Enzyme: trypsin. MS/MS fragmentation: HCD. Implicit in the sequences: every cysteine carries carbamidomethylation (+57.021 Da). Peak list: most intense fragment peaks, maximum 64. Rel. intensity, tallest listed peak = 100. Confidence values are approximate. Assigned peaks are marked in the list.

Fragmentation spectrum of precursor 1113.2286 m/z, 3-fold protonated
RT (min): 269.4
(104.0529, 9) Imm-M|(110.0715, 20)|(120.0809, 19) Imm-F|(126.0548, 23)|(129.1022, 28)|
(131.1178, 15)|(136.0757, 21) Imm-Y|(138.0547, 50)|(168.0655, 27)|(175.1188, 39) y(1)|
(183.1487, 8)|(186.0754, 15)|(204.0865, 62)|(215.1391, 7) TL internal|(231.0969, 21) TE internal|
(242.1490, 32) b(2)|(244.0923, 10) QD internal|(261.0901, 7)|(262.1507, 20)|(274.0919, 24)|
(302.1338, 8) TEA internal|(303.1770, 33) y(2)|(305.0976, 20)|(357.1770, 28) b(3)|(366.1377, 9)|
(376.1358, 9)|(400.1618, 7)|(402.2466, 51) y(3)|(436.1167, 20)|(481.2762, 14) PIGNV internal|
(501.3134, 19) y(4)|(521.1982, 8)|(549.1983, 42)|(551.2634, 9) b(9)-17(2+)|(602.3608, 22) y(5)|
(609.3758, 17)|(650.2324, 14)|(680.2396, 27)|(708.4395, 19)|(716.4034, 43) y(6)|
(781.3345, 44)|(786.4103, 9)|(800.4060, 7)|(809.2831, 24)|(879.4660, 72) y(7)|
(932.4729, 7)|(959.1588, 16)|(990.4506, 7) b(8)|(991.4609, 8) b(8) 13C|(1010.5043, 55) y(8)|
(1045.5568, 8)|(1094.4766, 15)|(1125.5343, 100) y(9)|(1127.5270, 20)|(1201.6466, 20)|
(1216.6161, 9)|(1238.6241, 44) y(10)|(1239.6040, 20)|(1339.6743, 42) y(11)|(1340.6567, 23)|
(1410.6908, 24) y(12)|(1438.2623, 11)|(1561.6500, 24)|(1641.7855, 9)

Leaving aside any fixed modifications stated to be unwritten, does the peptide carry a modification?
No modification to report.

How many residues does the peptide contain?
Length: 29 residues.

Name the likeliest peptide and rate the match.
LQDFEEEVKPIGNVVTEATLDMYNTVVQR (prob. 0.99)